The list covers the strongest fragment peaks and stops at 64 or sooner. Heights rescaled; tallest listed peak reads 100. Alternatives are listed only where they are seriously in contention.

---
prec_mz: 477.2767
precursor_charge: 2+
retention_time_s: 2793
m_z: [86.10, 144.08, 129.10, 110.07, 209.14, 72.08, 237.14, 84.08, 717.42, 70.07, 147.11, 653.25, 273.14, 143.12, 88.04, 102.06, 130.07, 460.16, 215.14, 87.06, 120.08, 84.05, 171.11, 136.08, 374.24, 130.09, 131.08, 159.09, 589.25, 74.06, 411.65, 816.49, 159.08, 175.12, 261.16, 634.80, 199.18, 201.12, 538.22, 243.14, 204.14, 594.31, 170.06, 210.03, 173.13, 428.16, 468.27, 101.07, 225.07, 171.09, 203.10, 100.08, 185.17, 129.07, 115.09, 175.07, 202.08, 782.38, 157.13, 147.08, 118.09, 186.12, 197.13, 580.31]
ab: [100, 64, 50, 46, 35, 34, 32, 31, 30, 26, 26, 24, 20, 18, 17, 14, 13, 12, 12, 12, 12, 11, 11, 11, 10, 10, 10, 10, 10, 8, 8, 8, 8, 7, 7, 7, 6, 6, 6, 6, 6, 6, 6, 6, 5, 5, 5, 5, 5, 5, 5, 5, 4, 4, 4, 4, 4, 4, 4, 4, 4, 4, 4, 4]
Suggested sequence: HVTLELGGK
Confidence in the match: 0.99
Precursor mass error: +4.9 ppm
Matched intensity: 52%
Cleavages seen: 6 of 8
Observed mass: 952.539 Da
Order not fixed by the main ion series: T3-E5
Fragment assignments: 72.08 (imm(V)) | 74.06 (imm(T)) | 84.05 (imm(E-H2O)) | 84.08 (imm(K-NH3)) | 86.10 (imm(L/I)) | 102.06 (imm(E)) | 110.07 (imm(H)) | 129.10 (y_1-H2O) | 130.09 (y_1-NH3) | 147.11 (y_1) | 186.12 (y_2-H2O) | 204.14 (y_2) | 209.14 (a_2) | 237.14 (b_2) | 261.16 (y_3) | 374.24 (y_4) | 468.27 (p-H2O++) | 580.31 (b_5) | 717.42 (y_7) | 816.49 (y_8)

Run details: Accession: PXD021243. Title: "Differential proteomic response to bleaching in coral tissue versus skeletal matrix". Inner skeleton pieces sonicated in urea/bicarbonate, reduced with TCEP, alkylated with iodoacetamide, trypsin digested, desalted on spin columns; label-free nanoLC-MS/MS on a fused silica capillary column with Q Exactive Plus. Sample details: organism: Montipora capitata; material: skeletal matrix; treatment: non-bleached. Digestion of the proteins employed trypsin. MS2 fragmentation method: HCD.